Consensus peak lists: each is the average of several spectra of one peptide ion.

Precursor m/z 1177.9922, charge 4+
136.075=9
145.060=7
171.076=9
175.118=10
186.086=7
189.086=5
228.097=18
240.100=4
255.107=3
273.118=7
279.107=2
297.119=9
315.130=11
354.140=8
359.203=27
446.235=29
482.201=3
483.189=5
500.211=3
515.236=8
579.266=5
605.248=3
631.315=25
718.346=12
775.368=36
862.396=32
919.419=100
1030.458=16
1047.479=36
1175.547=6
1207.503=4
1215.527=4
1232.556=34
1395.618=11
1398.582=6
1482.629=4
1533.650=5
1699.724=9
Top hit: GSTSGQSSTFDQEGSSTGQSSSHGQHGSGSSQSSSYGQQGSGSGQSPSR 0.90
Modified residues: none
Formula: C181H278N64O85
Intensity explained: 89%
Taxon: Homo sapiens
Stretches of unproven order: G1-S2, T3-S7, S8-S35, G44-Q45, P47-S48
Assigned peaks: y10 at 919.419; y8 at 775.368; y11 at 1047.479; y13 at 1232.556; y9 at 862.396; y4 at 446.235; y3 at 359.203; y6 at 631.315; b3-H2O at 228.097; y11-NH3 at 1030.458; y7 at 718.346; y14 at 1395.618; b4-H2O at 315.130; y1 at 175.118; int ST-H2O at 171.076; imm. Y at 136.075; y11-H2O++ at 515.236; b2 at 145.060; int GQ at 186.086; int SGQ at 273.118; y12 at 1175.547; int ST at 189.086; y12-H2O++ at 579.266; y13-NH3 at 1215.527; b6-H2O at 500.211; int SGQ-H2O at 255.107; b7 at 605.248

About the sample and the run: The sample was obtained from Homo sapiens. Precursor fragmentation: HCD.